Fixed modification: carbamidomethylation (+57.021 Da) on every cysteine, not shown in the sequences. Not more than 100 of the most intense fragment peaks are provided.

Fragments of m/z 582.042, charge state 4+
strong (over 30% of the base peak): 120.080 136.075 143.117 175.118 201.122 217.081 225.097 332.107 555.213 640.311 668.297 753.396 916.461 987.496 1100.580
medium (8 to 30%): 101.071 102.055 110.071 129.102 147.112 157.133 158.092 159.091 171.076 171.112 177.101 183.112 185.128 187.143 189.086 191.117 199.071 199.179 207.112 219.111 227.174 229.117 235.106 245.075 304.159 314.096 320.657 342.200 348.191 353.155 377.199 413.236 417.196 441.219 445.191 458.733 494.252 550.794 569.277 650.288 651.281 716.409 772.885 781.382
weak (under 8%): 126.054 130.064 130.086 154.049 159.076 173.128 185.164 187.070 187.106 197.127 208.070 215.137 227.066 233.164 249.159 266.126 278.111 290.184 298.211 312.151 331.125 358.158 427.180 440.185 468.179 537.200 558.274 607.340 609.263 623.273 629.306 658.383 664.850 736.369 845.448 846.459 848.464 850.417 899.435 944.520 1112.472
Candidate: SHQSDLISEDILAYLAQHER, probability 99%
Formula: C100H157N29O35
Matched intensity: 76%
Bonds covered: 17 of 19
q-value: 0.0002
Measured neutral mass: 2324.139 Da
Marked peaks: 175.118 (y(1)); 304.159 (y(2)); 441.219 (y(3)); 569.277 (y(4)); 640.311 (y(5)); 320.657 (y(5)++); 753.396 (y(6)); 377.199 (y(6)++); 916.461 (y(7)); 458.733 (y(7)++); 987.496 (y(8)); 494.252 (y(8)++); 1100.580 (y(9)); 550.794 (y(9)++); 607.340 (y(10)++); 664.850 (y(11)++); 772.885 (y(13)++); 225.097 (b(2)); 353.155 (b(3)); 440.185 (b(4)); 555.213 (b(5)); 278.111 (b(5)++); 668.297 (b(6)); 781.382 (b(7)); 1112.472 (b(10)); 158.092 (y(1)-NH3); 312.151 (y(5)-NH3++); 736.369 (y(6)-NH3); 899.435 (y(7)-NH3); 537.200 (b(5)-H2O); 650.288 (b(6)-H2O); 157.133 (int. LA-CO); 173.128 (int. IS-CO); 183.112 (int. IS-H2O); 185.128 (int. LA); 189.086 (int. SE-CO); 199.071 (int. SE-H2O); 199.179 (int. LI-CO); 201.122 (int. IS); 207.112 (int. AY-CO); 217.081 (int. SE); 227.066 (int. ED-H2O); 227.174 (int. LI); 229.117 (int. DL); 235.106 (int. AY); 245.075 (int. ED); 266.126 (int. HQ); 298.211 (int. ILA); 314.096 (int. SED-H2O); 331.125 (int. QSD); 332.107 (int. SED); 342.200 (int. DLI); 348.191 (int. LAY); 358.158 (int. EDI); 413.236 (int. DILA); 445.191 (int. ISED); 468.179 (int. HQSD); 101.071 (imm Q); 102.055 (imm E); 110.071 (imm H); 136.075 (imm Y)

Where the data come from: Enzymatic digestion was performed using trypsin. Mass spectrometer Q Exactive HF, fragmentation HCD.